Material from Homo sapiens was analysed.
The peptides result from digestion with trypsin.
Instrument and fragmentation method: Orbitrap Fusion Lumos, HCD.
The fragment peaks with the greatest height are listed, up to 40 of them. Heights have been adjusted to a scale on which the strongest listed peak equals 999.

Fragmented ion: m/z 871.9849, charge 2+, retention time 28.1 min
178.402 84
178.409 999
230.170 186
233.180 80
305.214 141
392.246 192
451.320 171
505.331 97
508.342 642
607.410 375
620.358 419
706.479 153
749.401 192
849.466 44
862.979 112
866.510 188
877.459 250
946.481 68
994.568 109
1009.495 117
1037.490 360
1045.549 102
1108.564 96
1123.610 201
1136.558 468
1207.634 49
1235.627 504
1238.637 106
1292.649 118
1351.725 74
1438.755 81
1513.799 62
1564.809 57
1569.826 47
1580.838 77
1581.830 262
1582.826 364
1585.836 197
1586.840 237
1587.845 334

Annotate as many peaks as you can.
305.214,whole tag
392.246,b1
451.320,y1
505.331,b2
508.342,y2
607.410,y3
620.358,b3
706.479,y4
749.401,b4
849.466,a5
862.979,precursor-H2O++
866.510,y5
877.459,b5
994.568,y6
1009.495,a6
1037.490,b6
1108.564,a7
1123.610,y7
1136.558,b7
1207.634,a8
1235.627,b8
1238.637,y8
1292.649,b9
1351.725,y9

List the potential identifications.
1. (tmtpro)-SLDEQC(cam)VVGK(tmtpro) (secure, 99%)

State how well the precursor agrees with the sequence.
With a calculated m/z of 871.9838, the error comes to +1.3 ppm.

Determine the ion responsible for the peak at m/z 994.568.
The peak at m/z 994.568 is assigned to y6, which represents the last 6 residues (QCVVGK), charge 1+.

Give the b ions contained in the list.
b1, b2, b3, b4, b5, b6, b7, b8 and b9.